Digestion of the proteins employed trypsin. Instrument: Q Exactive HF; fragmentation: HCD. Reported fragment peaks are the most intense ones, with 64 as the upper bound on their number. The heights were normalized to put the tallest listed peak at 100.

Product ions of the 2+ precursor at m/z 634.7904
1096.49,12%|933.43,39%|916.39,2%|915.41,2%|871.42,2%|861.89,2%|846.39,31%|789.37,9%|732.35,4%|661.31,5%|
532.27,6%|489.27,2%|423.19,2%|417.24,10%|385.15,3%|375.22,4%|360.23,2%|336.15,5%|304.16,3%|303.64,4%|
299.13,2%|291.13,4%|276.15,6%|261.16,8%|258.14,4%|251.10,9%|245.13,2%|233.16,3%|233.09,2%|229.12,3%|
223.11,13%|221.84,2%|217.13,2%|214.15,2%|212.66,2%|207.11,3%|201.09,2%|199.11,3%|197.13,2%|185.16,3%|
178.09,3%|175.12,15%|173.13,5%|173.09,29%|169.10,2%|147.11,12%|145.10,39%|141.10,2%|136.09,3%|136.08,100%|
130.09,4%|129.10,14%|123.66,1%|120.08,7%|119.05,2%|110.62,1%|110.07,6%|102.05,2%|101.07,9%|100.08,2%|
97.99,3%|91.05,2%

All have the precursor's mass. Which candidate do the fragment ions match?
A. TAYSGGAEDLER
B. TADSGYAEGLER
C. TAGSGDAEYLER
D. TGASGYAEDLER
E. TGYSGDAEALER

A (TAYSGGAEDLER).

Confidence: secure
Peaks accounted for: 102.05 = immonium E | 136.08 = immonium Y | 145.10 = a2 | 173.09 = b2 | 175.12 = y1 | 201.09 = AE internal | 223.11 = YS-CO internal | 229.12 = DL internal | 233.09 = YS-H2O internal | 251.10 = YS internal | 304.16 = y2 | 336.15 = b3 | 417.24 = y3 | 423.19 = b4 | 532.27 = y4 | 661.31 = y5 | 732.35 = y6 | 789.37 = y7 | 846.39 = y8 | 915.41 = y9-H2O | 916.39 = y9-NH3 | 933.43 = y9 | 1096.49 = y10